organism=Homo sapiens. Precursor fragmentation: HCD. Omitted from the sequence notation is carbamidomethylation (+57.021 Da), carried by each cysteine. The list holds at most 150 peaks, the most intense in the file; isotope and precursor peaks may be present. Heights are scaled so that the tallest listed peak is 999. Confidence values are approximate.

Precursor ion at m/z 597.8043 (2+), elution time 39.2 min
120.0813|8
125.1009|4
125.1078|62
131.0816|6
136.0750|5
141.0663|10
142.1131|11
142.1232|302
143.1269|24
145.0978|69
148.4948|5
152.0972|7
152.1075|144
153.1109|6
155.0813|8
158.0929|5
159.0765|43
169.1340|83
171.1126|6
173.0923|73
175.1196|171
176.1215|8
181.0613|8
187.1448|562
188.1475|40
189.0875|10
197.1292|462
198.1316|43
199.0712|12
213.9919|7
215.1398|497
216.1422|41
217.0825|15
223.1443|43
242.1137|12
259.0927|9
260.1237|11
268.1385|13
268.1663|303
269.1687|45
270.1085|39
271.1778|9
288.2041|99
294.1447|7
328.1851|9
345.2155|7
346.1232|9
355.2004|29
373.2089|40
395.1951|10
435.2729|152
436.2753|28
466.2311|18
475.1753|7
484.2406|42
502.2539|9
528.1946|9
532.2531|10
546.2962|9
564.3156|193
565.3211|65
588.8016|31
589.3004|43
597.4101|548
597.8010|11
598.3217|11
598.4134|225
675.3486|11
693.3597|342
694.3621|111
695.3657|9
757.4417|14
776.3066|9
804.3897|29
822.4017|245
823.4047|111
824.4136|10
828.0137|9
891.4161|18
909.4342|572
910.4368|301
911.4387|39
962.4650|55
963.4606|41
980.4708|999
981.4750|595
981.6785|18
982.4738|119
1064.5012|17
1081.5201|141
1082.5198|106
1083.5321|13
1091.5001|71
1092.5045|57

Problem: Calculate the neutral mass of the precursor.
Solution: In daltons, 1193.594, from (m/z − 1.00728) × 2.

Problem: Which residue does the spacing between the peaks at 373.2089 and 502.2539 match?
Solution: Difference 129.0450, in line with glutamate (E) (residue mass 129.0426).

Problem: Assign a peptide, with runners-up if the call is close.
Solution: {"LTASEEEFLR": "99%"}

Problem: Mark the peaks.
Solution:
175.1196,y1
288.2041,y2
435.2729,y3
564.3156,y4
693.3597,y5
822.4017,y6
909.4342,y7
980.4708,y8
1081.5201,y9
215.1398,b2
373.2089,b4
502.2539,b5
158.0929,y1-NH3
271.1778,y2-NH3
675.3486,y5-H2O
804.3897,y6-H2O
891.4161,y7-H2O
962.4650,y8-H2O
1064.5012,y9-NH3
532.2531,y9-H2O++
197.1292,b2-H2O
268.1663,b3-H2O
355.2004,b4-H2O
484.2406,b5-H2O
187.1448,a2
345.2155,a4
588.8016,precursor-H2O++
131.0816,internal AS-CO
141.0663,internal AS-H2O
145.0978,internal TA-CO
155.0813,internal TA-H2O
159.0765,internal AS
173.0923,internal TA
189.0875,internal SE-CO
199.0712,internal SE-H2O
217.0825,internal SE
242.1137,internal TAS-H2O
259.0927,internal EE
260.1237,internal TAS
346.1232,internal SEE
120.0813,F immonium
176.1215,y1 iso1
188.1475,a2 iso1
198.1316,b2-H2O iso1
216.1422,b2 iso1
269.1687,b3-H2O iso1
436.2753,y3 iso1
565.3211,y4 iso1
589.3004,precursor-H2O++ iso1
694.3621,y5 iso1
695.3657,y5 iso2
823.4047,y6 iso1
824.4136,y6 iso2
910.4368,y7 iso1
911.4387,y7 iso2
963.4606,y8-H2O iso1
981.4750,y8 iso1
982.4738,y8 iso2
1082.5198,y9 iso1
1083.5321,y9 iso2

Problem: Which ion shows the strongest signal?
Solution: m/z 980.4708 is due to y8, that is, the last 8 residues (ASEEEFLR), charge 1+.